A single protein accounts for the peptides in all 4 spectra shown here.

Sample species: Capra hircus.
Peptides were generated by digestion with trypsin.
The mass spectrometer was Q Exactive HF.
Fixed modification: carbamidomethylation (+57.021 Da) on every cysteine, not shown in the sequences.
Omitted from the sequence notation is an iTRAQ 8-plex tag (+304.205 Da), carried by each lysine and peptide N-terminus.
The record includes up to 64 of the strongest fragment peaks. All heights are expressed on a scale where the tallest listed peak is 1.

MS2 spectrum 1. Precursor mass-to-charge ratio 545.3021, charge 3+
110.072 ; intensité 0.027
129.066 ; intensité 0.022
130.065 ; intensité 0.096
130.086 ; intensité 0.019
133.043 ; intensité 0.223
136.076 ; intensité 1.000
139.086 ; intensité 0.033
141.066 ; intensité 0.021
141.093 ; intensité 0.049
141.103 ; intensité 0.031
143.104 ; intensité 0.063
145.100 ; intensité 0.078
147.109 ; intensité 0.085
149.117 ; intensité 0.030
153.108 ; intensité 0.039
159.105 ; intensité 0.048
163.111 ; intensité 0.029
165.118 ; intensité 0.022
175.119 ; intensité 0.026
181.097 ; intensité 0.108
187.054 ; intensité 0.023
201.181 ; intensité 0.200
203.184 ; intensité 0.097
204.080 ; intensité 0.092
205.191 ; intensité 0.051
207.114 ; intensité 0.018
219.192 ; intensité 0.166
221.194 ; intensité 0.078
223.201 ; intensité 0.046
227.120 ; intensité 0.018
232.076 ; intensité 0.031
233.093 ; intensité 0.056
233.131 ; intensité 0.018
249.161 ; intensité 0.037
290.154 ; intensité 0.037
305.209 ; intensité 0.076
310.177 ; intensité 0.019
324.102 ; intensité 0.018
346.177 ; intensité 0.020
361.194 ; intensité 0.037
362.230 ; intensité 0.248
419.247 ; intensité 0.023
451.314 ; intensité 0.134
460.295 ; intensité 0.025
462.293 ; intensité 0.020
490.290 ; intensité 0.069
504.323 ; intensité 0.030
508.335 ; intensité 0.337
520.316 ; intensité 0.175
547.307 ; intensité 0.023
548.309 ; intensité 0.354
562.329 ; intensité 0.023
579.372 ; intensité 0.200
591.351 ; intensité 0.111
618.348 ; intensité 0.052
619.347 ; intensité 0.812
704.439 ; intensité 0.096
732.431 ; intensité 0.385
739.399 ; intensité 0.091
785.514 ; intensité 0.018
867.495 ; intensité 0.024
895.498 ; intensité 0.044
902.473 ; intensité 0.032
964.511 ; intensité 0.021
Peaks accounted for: {"136.076": "Y immonium", "619.347": "b3", "732.431": "b4", "548.309": "b2", "508.335": "y2", "362.230": "b1", "133.043": "C(cam) immonium", "579.372": "y3", "520.316": "a2", "451.314": "y1", "591.351": "a3", "704.439": "a4", "739.399": "y4", "305.209": "tag ion", "895.498": "b5", "902.473": "y5", "867.495": "a5", "129.066": "int AG", "324.102": "int YC"}
Call: GWALYCAGK - 99%

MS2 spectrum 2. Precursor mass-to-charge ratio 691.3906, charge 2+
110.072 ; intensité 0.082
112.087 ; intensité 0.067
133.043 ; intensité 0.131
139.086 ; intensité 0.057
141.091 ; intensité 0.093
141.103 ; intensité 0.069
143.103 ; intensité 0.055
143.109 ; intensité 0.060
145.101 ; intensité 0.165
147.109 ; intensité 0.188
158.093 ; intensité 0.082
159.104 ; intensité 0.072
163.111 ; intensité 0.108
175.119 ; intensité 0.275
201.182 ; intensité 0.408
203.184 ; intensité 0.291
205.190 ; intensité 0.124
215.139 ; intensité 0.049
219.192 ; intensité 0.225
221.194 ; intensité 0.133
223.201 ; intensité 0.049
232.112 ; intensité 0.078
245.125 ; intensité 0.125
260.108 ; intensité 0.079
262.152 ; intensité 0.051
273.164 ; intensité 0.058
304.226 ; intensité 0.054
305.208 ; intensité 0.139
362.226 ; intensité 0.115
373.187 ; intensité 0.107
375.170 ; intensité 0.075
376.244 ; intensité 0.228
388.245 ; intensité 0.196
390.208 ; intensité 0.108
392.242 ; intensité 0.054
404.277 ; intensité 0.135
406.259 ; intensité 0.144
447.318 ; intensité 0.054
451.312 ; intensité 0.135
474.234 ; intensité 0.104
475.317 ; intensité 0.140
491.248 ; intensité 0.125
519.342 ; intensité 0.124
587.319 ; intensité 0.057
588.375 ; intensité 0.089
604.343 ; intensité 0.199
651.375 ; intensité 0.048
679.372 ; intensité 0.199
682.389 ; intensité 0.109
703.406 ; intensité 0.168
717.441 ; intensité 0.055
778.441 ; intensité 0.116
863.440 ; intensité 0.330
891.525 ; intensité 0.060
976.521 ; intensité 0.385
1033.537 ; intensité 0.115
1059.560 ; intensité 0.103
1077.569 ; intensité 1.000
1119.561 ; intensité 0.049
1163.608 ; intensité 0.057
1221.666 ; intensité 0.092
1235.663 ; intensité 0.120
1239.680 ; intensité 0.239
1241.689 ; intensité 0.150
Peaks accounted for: {"976.521": "y9", "863.440": "y8", "175.119": "y1", "604.343": "y6", "679.372": "b3", "703.406": "y7", "406.259": "b1", "133.043": "C(cam) immonium", "245.125": "y2-NH3", "519.342": "b2", "778.441": "b4", "682.389": "parent-H2O++", "390.208": "y4", "373.187": "int LCV", "474.234": "y5-NH3", "158.093": "y1-NH3", "112.087": "R-NH3 immonium", "891.525": "b5", "262.152": "y2", "651.375": "a3"}
Call: TLCVLTGASR - 99%

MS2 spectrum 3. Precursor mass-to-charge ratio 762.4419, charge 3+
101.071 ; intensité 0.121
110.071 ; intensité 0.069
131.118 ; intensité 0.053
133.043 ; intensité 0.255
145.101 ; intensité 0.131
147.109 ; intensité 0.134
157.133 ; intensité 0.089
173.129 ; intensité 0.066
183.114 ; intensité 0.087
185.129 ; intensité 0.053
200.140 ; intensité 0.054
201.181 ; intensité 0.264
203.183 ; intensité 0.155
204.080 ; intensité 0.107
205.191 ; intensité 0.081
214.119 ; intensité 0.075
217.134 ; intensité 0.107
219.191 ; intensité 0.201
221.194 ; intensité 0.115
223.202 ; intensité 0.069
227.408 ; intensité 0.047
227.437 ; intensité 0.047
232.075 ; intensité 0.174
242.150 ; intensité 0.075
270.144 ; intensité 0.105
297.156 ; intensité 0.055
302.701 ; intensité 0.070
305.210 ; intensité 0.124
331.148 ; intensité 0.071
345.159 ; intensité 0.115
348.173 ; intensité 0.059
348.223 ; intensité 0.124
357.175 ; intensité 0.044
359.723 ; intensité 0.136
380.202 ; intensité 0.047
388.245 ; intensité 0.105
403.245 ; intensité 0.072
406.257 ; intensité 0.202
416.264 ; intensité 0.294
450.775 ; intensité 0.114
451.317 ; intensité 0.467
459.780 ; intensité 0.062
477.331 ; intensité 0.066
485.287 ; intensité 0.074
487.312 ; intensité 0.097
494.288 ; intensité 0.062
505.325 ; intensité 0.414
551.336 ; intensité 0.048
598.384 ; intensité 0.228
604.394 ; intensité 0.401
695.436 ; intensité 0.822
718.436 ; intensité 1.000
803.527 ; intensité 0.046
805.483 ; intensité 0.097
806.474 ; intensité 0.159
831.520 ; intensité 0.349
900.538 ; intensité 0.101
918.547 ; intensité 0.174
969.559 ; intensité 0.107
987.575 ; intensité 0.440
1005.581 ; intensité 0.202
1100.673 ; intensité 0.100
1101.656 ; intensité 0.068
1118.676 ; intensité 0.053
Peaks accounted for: {"718.436": "b4", "695.436": "y3", "451.317": "y1", "987.575": "b7-H2O", "505.325": "b2", "604.394": "b3", "831.520": "b5", "133.043": "C(cam) immonium", "598.384": "y2", "1005.581": "b7", "406.257": "b1", "232.075": "int CA", "918.547": "b6", "806.474": "y4-NH3", "348.223": "y3++", "305.210": "tag ion", "101.071": "Q immonium", "345.159": "int ICA", "204.080": "int CA-CO", "900.538": "b6-H2O", "487.312": "b2-H2O", "805.483": "y4-H2O", "157.133": "int AL-CO", "214.119": "int VN", "242.150": "int LQ", "477.331": "a2", "185.129": "int AL", "1118.676": "b8", "803.527": "a5"}
Call: TVVNISSICALQPFK - 99%

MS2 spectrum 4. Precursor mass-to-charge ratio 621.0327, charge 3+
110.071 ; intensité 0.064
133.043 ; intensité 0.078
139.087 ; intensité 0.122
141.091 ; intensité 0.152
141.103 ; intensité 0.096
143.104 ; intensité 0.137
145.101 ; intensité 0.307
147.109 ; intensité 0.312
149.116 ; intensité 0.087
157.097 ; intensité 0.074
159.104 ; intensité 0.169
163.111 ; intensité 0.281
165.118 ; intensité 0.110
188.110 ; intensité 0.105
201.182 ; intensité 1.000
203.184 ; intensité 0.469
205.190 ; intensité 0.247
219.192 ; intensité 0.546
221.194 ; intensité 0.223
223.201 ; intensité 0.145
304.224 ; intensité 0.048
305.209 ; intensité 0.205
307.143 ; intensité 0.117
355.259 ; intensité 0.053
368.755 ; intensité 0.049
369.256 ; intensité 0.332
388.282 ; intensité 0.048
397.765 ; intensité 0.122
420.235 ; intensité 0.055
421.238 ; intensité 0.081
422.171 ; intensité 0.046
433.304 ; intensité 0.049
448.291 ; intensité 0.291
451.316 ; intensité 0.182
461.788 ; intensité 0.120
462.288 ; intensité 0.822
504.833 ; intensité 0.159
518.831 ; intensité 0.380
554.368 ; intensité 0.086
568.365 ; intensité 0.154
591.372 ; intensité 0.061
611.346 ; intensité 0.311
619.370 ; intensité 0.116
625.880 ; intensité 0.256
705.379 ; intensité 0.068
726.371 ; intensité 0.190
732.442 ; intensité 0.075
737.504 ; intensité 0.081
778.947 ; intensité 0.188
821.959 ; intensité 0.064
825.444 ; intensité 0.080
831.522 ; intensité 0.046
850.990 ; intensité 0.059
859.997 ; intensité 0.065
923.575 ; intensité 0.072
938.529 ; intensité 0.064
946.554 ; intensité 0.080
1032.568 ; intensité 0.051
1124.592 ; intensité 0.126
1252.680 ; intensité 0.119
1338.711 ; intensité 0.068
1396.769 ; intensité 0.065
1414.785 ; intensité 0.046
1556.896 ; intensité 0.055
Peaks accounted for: {"462.288": "b3++", "518.831": "b4++", "369.256": "b1++", "611.346": "y2", "625.880": "b6++", "305.209": "tag ion", "726.371": "y3", "451.316": "y1", "568.365": "b5++", "1124.592": "y7", "397.765": "b2++", "737.504": "b1", "825.444": "y4", "133.043": "C(cam) immonium", "923.575": "b3", "938.529": "y5", "433.304": "y1-H2O"}
Call: KGELVDCK - 99%

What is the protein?
Sepiapterin reductase (SPR, A0A452FWA7).

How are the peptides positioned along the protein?
TLCVLTGASR (14-23), TVVNISSICALQPFK (157-171), GWALYCAGK (172-180), KGELVDCK (234-241).

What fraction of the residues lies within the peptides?
The peptides include 42 of the 267 residues of the protein (16%).